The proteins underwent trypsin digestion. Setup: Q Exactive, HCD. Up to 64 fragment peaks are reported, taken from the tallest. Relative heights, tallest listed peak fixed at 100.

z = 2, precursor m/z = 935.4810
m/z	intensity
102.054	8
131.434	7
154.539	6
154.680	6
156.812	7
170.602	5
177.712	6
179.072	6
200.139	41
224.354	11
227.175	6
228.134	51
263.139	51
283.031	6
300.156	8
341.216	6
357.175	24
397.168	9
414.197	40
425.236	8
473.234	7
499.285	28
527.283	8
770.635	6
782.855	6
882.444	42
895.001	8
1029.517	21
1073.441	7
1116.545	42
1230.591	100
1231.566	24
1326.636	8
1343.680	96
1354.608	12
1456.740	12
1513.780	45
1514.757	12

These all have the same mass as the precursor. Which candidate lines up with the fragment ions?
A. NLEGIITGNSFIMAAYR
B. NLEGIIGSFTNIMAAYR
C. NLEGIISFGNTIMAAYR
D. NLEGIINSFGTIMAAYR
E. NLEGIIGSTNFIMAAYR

Answer: D, NLEGIINSFGTIMAAYR. The b and y ions that match come to 8 for A, 8 for B, 8 for C, 11 for D and 8 for E.

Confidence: secure
Fragment matches: imm. E 102.054; a2 200.139; int(II) 227.175; b2 228.134; int(LEG) 300.156; int(IIN) 341.216; b3 357.175; b4-NH3 397.168; b4 414.197; a5 499.285; b5 527.283; y8 882.444; y9 1029.517; y10 1116.545; y11 1230.591; y12-NH3 1326.636; y12 1343.680; y13 1456.740; y14 1513.780; b15-H2O 1514.757